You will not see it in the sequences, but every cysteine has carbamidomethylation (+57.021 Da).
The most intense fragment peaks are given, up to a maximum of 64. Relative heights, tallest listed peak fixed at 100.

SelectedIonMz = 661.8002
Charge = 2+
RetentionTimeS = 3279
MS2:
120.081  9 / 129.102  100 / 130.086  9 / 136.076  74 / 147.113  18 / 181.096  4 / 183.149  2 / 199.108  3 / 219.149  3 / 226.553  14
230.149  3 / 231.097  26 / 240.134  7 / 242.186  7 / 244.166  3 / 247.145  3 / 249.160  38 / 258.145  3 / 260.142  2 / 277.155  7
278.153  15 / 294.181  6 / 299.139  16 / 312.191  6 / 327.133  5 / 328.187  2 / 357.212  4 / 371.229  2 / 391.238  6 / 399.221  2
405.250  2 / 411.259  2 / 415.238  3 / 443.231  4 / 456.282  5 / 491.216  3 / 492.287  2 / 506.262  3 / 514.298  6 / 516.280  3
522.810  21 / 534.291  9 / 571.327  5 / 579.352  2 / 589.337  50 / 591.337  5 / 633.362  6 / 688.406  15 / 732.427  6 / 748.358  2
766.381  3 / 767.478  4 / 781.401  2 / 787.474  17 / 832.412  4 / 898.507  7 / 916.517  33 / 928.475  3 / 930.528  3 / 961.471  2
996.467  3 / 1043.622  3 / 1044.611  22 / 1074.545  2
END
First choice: no confident match
Precursor neutral mass: 1321.586 Da

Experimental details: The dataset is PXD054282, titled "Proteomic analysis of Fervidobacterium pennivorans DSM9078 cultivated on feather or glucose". organism=Fervidobacterium pennivorans DSM 9078. Sample details: strain: DSM 9078; genome: CP003260. Proteins were digested with trypsin. The mass spectrometer used for acquisition was Orbitrap Exploris 480.